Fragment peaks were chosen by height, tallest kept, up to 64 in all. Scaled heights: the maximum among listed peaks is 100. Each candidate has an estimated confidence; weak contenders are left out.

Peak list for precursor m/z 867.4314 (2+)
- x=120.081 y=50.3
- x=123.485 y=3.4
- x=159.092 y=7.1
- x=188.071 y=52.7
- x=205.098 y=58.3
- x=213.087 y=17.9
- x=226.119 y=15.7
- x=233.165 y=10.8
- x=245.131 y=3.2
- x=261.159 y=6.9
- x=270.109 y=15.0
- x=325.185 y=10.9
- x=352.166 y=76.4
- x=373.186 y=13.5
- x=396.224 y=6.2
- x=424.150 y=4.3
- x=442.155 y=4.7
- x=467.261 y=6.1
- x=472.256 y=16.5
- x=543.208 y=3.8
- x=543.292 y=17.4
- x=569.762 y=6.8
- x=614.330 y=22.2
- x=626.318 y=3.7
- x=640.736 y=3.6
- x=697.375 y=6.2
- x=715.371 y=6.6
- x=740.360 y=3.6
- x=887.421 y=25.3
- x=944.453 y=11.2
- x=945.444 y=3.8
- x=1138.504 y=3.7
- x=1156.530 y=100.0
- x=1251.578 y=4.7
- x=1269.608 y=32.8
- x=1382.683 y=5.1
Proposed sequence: FPQVAATGDGPDIIFW - firm, 98%
Molecular formula: C83H116N18O23 | Matched intensity: 85% | Bonds covered: 12 of 15 | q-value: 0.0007 | From protein: Maltose/maltodextrin-binding periplasmic protein (malE, P0AEX9) | Termini: one end was not made by the enzyme
Fragment assignments: 120.081 [imm F] | 159.092 [imm W] | 205.098 [y1] | 213.087 [int. PD] | 226.119 [int. PQ] | 233.165 [int. IF-CO] | 245.131 [b2] | 261.159 [int. IF] | 270.109 [int. DGP] | 325.185 [int. PQV] | 352.166 [y2] | 373.186 [b3] | 396.224 [int. PQVA] | 467.261 [int. PQVAA] | 472.256 [b4] | 543.292 [b5] | 614.330 [b6] | 697.375 [b7-H2O] | 715.371 [b7] | 887.421 [b9] | 944.453 [b10] | 1138.504 [b12-H2O] | 1156.530 [b12] | 1269.608 [b13] | 1382.683 [b14]

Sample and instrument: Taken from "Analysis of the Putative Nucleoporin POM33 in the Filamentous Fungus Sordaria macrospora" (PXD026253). The sample comes from Sordaria macrospora. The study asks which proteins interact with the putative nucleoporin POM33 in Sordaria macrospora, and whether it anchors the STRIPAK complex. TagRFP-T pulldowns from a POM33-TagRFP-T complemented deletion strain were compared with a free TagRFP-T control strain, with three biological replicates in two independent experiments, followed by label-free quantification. Digestion enzyme: trypsin. The spectra were recorded on Q Exactive HF. Fragment peaks have been charge-reduced to 1+ wherever their charge could be determined.